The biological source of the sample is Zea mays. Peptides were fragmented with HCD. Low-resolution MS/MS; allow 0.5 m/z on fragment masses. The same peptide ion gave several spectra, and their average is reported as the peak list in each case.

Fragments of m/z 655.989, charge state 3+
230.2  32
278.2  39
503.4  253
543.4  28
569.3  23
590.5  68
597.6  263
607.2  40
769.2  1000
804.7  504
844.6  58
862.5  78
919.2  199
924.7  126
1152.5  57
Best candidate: EDNADDIERELYISRK, 90%
Formula: C82H132N24O32; Monoisotopic mass: 1964.9439 Da; Source protein: Ferredoxin-dependent glutamate synthase, chloroplastic (GLSF, P23225)
Marked peaks: {"y4": 503.4, "y9^2+": 597.6, "y12^2+": 769.2, "y13^2+": 804.7, "y15^2+": 919.2}